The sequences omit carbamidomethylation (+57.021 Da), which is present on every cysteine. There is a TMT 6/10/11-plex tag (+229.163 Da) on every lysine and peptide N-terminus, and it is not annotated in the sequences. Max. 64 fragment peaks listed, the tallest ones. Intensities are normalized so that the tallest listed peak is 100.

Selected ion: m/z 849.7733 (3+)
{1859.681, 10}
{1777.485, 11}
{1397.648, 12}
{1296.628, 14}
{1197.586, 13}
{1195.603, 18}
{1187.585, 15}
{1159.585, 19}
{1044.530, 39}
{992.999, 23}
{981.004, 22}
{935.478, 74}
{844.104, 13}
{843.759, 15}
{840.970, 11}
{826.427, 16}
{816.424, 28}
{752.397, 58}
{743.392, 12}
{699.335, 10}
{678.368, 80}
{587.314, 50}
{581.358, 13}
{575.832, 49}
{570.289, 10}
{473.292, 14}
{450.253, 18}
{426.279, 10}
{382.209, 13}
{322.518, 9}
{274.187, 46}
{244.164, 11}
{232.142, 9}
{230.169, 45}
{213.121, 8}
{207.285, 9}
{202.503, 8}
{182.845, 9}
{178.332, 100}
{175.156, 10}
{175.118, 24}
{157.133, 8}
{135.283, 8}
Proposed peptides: {"GYLN(deam)KDTHDQLSEPSEVR": 0.99}
Formula: C104[13C]8H177N27[15N]2O38
Calculated mass: 2546.3018 Da
Precursor mass error: -1.5 ppm
Share of listed intensity explained: 66%
Bond coverage: 10 of 17
Protein: Plectin (PLEC, Q15149)
Location: 3964-3981
Measured neutral mass: 2546.298 Da
Identified fragments:
175.118  y1
274.187  y2
587.314  y5
1044.530  y9
1296.628  y11
1397.648  y12
699.335  y12^2+
935.478  y14^2+
992.999  y15^2+
450.253  b2
678.368  b4
575.832  b6^2+
752.397  b9^2+
816.424  b10^2+
981.004  b13^2+
570.289  y5-17
743.392  b9-18^2+
843.759  p-18^3+
844.104  p-17^3+
473.292  internal-N(deam)K
230.169  whole tag

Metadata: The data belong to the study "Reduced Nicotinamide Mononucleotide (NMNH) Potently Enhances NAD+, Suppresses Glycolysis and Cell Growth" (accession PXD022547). organism=Homo sapiens. Conditions of this sample: material: cultured cells. Proteins were proteolysed with trypsin. Fragmentation by HCD; spectra measured on Orbitrap Fusion Lumos.